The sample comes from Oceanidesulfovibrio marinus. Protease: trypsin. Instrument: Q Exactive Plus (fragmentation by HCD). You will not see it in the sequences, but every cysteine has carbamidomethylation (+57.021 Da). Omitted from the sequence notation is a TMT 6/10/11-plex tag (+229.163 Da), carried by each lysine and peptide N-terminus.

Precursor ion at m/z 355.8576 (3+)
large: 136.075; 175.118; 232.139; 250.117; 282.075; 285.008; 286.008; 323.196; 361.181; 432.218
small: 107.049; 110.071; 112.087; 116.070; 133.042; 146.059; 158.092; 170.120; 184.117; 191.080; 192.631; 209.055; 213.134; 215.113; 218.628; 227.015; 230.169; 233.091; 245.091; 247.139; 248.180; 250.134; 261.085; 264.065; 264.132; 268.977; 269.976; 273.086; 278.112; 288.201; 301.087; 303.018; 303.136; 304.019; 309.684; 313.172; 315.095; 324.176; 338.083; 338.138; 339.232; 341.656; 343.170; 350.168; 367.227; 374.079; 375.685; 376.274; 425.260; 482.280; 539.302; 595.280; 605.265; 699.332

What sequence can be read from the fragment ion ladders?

Since the precursor at m/z 355.8576 has charge 3+, its neutral mass is 1064.551 Da.

y ions in order from the C-terminus, measured from water plus a proton (19.018):
y1 175.118: +156.100 = R
y2 288.201: +113.083 = L/I
y3 425.260: +137.059 = H
y4 482.280: +57.020 = G
y5 539.302: +57.022 = G
y6 699.332: +160.030 = C(+57.02)
Last y ion to MH+: 366.23 = H with the terminal +229.16

Peptide match HCGGHLR; calc. mass 1064.550 Da. Note that the steps do not separate L from I.

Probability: 0.99
Fragment matches:
175.118,y(1)
288.201,y(2)
425.260,y(3)
213.134,y(3)++
482.280,y(4)
539.302,y(5)
699.332,y(6)
350.168,y(6)++
367.227,b(1)
184.117,b(1)++
264.132,b(2)++
158.092,y(1)-NH3
341.656,y(6)-NH3++
339.232,a(1)
110.071,imm(H)
112.087,imm(R-NH3)
133.042,imm(C(cam))
230.169,intact tag